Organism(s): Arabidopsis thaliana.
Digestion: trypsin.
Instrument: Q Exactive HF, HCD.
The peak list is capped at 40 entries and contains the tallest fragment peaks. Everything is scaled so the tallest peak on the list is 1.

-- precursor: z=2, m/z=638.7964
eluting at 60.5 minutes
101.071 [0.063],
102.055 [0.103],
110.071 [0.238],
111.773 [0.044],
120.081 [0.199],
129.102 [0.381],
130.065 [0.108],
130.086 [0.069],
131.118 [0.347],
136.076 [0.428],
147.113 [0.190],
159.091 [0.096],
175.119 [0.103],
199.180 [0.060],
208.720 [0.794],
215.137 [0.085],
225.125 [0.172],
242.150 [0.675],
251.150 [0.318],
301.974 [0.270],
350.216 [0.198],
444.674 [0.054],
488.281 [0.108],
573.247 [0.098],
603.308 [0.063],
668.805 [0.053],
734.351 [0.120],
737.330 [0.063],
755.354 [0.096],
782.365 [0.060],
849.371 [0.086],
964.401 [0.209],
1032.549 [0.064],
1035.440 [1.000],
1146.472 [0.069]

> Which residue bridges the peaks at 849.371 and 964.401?
They sit 115.030 apart, and that matches aspartate (D) (residue mass 115.027).

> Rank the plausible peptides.
LQADDMDELAR
How sure: 99%

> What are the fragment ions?
y1 at 175.119; y4 at 488.281; y5 at 603.308; y6 at 734.351; y7 at 849.371; y8 at 964.401; y9 at 1035.440; b2 at 242.150; y10-NH3 at 1146.472; y10-H2O(2+) at 573.247; b2-NH3 at 225.125; imm Q at 101.071; imm E at 102.055